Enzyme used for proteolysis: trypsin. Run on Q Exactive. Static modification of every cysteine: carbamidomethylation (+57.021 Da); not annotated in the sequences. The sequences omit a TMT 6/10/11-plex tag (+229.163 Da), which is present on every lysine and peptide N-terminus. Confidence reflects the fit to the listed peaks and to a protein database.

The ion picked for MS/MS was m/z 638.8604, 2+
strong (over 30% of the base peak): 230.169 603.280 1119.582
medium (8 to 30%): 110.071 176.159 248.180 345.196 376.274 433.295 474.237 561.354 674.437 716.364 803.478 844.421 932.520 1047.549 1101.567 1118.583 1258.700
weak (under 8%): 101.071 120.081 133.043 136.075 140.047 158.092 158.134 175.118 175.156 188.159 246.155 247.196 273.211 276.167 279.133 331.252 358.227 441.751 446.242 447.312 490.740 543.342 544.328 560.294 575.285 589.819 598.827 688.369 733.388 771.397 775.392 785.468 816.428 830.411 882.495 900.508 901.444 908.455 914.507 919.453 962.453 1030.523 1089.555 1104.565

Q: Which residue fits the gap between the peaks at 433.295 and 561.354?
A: The residue mass of glutamine (Q) is 128.059, which matches the gap of 128.059.

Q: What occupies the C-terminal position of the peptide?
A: Lysine, symbol K.

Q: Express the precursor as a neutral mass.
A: 1275.706 Da. Working: subtract the proton mass 1.00728 from the m/z, then multiply by 2.

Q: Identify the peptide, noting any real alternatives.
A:
1) DEELQGK, probability 99%

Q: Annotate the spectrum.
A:
ion	m/z
imm Q	101.071
intact tag	230.169
b1	345.196
y1	376.274
y2	433.295
a2	446.242
b2	474.237
y3-H2O	543.342
y3-NH3	544.328
y3	561.354
a3	575.285
b3	603.280
y4	674.437
a4	688.369
b4	716.364
y5-H2O	785.468
y5	803.478
a5	816.428
b5	844.421
b6	901.444
y6-H2O	914.507
y6	932.520

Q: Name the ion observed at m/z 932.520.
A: The peak at m/z 932.520 is assigned to y6, which represents the last 6 residues (EELQGK), charge 1+.

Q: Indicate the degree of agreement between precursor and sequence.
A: m/z calculated: 638.8611. Resulting error: -1.1 ppm.

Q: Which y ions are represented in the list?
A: y1, y2, y3, y4, y5 and y6.